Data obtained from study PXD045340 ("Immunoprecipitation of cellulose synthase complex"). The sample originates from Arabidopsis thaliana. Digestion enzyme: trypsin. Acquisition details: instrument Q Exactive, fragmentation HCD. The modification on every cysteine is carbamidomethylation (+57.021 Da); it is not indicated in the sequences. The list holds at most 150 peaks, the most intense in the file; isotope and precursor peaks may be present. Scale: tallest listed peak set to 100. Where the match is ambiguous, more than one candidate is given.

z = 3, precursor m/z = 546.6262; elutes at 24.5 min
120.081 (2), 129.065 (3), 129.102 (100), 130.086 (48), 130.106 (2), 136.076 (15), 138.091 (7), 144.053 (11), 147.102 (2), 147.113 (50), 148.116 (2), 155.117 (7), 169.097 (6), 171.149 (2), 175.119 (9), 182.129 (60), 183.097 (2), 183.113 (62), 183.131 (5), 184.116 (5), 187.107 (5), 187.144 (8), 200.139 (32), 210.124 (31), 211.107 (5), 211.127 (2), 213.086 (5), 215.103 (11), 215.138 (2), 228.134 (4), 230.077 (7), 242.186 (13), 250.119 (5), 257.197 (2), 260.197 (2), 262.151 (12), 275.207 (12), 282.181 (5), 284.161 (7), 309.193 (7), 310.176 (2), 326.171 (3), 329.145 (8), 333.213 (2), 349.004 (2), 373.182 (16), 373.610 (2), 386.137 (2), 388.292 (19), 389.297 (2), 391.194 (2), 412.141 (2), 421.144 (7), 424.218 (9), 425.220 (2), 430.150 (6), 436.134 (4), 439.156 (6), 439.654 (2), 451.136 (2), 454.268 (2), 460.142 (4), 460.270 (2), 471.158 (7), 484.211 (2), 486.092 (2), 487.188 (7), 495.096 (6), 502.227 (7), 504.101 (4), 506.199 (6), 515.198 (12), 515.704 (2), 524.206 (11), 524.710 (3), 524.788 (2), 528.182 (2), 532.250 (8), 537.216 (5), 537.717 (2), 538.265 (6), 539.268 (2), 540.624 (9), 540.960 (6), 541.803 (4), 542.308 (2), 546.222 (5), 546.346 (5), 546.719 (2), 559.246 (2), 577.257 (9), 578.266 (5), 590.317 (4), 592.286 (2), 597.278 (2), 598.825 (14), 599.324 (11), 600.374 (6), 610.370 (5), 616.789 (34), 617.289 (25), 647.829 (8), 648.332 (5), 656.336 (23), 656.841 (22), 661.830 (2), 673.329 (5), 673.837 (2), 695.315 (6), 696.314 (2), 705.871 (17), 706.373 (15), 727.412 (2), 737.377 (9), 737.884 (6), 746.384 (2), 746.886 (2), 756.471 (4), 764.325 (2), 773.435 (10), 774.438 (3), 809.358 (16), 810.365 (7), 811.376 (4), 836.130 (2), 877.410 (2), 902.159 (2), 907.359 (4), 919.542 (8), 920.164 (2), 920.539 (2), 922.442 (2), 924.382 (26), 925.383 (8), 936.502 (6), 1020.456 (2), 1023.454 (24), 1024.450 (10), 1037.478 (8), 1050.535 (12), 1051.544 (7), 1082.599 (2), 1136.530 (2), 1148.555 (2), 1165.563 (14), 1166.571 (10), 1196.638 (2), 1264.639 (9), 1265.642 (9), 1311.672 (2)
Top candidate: QVVDNYYRPDLKK, probability 99%
PTMs: none
Chemical formula: C74H116N20O22
Theoretical neutral mass: 1636.8573 Da
Mass error: -0.3 ppm
Bond coverage: 10 of 12
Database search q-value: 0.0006
Measured neutral mass: 1636.857 Da
Cleavage: one end was not made by the enzyme
Residues the ladder does not order: Q1-V2, P9-D10
Explained peaks:
| m/z | ion |
|---|---|
| 129.102 | y1-H2O |
| 130.086 | y1-NH3 |
| 130.106 | y1-H2O 13C |
| 136.076 | Imm-Y |
| 147.113 | y1 |
| 148.116 | y1 13C |
| 200.139 | a2 |
| 210.124 | b2-H2O |
| 211.107 | b2-NH3 |
| 211.127 | b2-H2O 13C |
| 228.134 | b2 |
| 257.197 | y2-H2O |
| 275.207 | y2 |
| 309.193 | b3-H2O |
| 310.176 | b3-NH3 |
| 326.171 | int(PDL) |
| 329.145 | int(VDN) |
| 388.292 | y3 |
| 389.297 | y3 13C |
| 424.218 | b4-H2O |
| 425.220 | b4-H2O 13C |
| 454.268 | int(PDLK) |
| 460.270 | y7²⁺ |
| 532.250 | int(YRPD) |
| 538.265 | b5-H2O |
| 539.268 | b5-H2O 13C |
| 540.624 | parent-H2O³⁺ |
| 540.960 | parent-H2O³⁺ 13C |
| 541.803 | y8²⁺ |
| 542.308 | y8²⁺ 13C |
| 590.317 | y9-NH3²⁺ |
| 597.278 | int(NYYR) |
| 598.825 | y9²⁺ |
| 599.324 | y9²⁺ 13C |
| 600.374 | y5 |
| 616.789 | b10-H2O²⁺ |
| 617.289 | b10-H2O²⁺ 13C |
| 647.829 | y10-NH3²⁺ |
| 648.332 | y10-NH3²⁺ 13C |
| 656.336 | y10²⁺ |
| 656.841 | y10²⁺ 13C |
| 673.329 | b11-H2O²⁺ |
| 705.871 | y11²⁺ |
| 706.373 | y11²⁺ 13C |
| 737.377 | b12-H2O²⁺ |
| 737.884 | b12-H2O²⁺ 13C |
| 746.384 | b12²⁺ |
| 746.886 | y12-NH3²⁺ |
| 756.471 | y6 |
| 919.542 | y7 |
| 920.539 | y7 13C |
| 1082.599 | y8 |
| 1196.638 | y9 |
| 1311.672 | y10 |